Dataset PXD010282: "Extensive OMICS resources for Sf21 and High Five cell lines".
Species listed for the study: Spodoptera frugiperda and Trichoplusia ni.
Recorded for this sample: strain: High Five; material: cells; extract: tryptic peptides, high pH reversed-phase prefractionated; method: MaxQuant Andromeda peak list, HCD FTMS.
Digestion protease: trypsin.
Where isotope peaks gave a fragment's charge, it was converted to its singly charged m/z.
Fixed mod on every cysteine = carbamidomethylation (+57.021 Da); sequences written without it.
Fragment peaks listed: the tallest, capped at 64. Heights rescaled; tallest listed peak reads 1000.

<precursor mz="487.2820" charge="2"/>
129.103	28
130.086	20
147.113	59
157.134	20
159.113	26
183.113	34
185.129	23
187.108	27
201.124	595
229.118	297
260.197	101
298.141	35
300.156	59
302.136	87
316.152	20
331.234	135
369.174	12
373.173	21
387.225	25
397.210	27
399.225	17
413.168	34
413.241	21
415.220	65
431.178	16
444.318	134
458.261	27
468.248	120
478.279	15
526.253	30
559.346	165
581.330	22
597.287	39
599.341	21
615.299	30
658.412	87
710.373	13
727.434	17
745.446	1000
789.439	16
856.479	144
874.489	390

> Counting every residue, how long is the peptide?
It contains 9 residues.

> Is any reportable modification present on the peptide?
No.

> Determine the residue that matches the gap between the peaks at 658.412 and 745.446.
With a residue mass of 87.032, serine (S) matches the gap of 87.034.

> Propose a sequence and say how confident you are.
VESVDLALK - 0.99

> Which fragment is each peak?
y7 745.446
a2 201.124
y8 874.489
b2 229.118
y5 559.346
y8-H2O 856.479
y3 331.234
y4 444.318
y2 260.197
int SVD 302.136
y6 658.412
b4 415.220
int DLA 300.156
y1 147.113
b3-H2O 298.141
y1-H2O 129.103
b4-H2O 397.210
int SV 187.108
int SV-CO 159.113
a4 387.225
int LA 185.129
int DLAL 413.241
b3 316.152
y1-NH3 130.086
int LA-CO 157.134
y7-H2O 727.434
int VDLA 399.225
int ESVD 431.178
p-H2O^2 478.279

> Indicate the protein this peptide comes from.
17S U2 SnRNP complex component HTATSF1 (LOC113492464, A0A7E5VBV9, Trichoplusia ni), residues 314 to 322.

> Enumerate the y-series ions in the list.
y1, y2, y3, y4, y5, y6, y7 and y8.

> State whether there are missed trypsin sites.
There are none.

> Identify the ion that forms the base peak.
Ion y7 is the peak at m/z 745.446: the last 7 residues (SVDLALK), charge 1+.